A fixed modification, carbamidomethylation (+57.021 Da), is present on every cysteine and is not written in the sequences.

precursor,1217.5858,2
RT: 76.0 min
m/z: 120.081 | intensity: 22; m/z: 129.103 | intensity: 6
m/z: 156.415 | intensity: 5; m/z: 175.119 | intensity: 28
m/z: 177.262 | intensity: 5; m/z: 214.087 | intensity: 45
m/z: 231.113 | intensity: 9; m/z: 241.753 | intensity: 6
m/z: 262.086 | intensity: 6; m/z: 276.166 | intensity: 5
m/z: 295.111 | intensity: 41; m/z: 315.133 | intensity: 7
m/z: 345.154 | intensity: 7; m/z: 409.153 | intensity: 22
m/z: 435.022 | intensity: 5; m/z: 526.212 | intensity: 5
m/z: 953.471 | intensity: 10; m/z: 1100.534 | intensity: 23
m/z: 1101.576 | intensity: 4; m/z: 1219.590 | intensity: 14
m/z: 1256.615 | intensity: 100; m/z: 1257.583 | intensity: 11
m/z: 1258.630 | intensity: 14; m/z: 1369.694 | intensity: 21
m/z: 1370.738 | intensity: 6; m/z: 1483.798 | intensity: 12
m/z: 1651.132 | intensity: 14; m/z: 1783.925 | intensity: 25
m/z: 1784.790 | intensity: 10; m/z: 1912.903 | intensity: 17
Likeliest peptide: FM[Oxidation]NIEGEDLIGVFSANEYLTR, 0.90
PTMs: oxidation on M2 | Molecular formula: C108H164N26O36S | Error: +2.0 ppm | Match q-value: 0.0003 | Protein: NADPH-dependent glutamate synthase (sudA, A0A0B7GTF1) | Location: 279-299 | Precursor neutral mass: 2433.157 Da
Fragment ions:
y11	1256.615
b2	295.111
y1	175.119
y9	1100.534
imm(F)	120.081
b3	409.153
y12	1369.694
y17	1912.903
y8	953.471
b2-CH4SO	231.113
b3-CH4SO	345.154
M[Oxidation]N internal	262.086
y2	276.166

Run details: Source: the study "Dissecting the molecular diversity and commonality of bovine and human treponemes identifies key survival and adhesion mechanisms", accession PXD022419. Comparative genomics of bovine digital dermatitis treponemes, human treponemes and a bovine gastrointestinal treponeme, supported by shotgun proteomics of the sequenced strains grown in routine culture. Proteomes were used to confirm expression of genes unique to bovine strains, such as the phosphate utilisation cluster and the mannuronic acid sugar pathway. Sample details: material: cell pellet. Protease used: trypsin. The instrument was Q Exactive.